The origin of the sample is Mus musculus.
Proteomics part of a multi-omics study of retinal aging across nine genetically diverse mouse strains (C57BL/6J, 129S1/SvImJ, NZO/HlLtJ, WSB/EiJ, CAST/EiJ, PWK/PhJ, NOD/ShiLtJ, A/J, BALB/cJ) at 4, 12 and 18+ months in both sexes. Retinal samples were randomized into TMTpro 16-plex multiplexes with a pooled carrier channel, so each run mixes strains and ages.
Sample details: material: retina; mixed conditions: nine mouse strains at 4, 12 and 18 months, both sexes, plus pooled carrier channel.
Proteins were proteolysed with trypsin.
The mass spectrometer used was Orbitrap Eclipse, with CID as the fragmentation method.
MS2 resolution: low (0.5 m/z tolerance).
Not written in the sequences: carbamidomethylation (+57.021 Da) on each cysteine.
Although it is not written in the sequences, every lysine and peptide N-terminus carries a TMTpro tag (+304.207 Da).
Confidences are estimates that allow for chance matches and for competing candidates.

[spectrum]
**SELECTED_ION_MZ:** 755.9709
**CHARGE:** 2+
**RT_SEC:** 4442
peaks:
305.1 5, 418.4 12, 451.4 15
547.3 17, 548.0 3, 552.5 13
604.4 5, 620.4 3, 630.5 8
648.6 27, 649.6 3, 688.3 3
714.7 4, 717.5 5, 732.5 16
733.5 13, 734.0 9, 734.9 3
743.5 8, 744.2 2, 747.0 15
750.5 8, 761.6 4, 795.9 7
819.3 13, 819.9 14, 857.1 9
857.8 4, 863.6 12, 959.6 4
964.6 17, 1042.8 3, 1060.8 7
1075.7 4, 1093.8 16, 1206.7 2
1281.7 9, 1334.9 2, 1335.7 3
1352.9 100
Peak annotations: 418.4 [b1]; 451.4 [y1]; 547.3 [b2]; 552.5 [y2]; 620.4 [a3]; 630.5 [b3-H2O]; 648.6 [b3]; 649.6 [b3 iso1]; 732.5 [y4-H2O]; 743.5 [b4-H2O]; 747.0 [precursor-H2O²⁺]; 750.5 [y4]; 761.6 [b4]; 863.6 [y5]; 959.6 [b6]; 964.6 [y6]; 1042.8 [b7-H2O]; 1060.8 [b7]; 1075.7 [y7-H2O]; 1093.8 [y7]
Leading candidate: LETLPTTK (99%)
PTMs: only the fixed ones
Calculated monoisotopic mass: 1509.9263 Da
Error: +0.6 ppm
Share of listed intensity explained: 49%
Neutral mass: 1509.927 Da
Cleavage: one end was not made by the enzyme
Residues the ladder does not order: P5-T6